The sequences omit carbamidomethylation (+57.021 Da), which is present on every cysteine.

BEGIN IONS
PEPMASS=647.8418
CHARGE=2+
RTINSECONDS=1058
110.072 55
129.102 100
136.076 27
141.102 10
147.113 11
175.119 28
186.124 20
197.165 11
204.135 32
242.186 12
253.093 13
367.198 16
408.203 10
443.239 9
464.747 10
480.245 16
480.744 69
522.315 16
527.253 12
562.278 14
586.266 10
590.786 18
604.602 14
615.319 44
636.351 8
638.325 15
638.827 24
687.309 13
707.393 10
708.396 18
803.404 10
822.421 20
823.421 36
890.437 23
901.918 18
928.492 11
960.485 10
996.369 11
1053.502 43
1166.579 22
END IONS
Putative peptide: KLYSGHELYGK
Posterior probability: 99%
Modifications: none | Molecular formula: C60H91N15O17 | Mass error: -2.1 ppm | Intensity explained: 48% | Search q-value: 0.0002 | From protein: D-3-phosphoglycerate dehydrogenase (PSYICH_LOCUS5887, A0A9P0CTQ6)
Peak assignments: imm H (110.072), y_1-H2O (129.102), imm Y (136.076), y_1 (147.113), y_2-H2O (186.124), y_2 (204.135), b_2 (242.186), y_3 (367.198), b_7²⁺ (408.203), b_8²⁺ (464.747), y_9²⁺ (527.253), y_7 (803.404), y_8 (890.437), b_8 (928.492), y_9 (1053.502), y_10 (1166.579)
Probable co-eluting peptide: LGYHDANPIHR (2+), giving y_1 (175.119), y_4 (522.315), b_5 (586.266), y_6 (707.393), y_7 (822.421)

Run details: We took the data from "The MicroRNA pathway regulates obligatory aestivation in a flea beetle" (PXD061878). This sample is of Psylliodes chrysocephalus origin. Recorded for this sample: material: whole body, adult females (pool of 4). Digestion enzyme: trypsin. Instrument and fragmentation method: Q Exactive, HCD.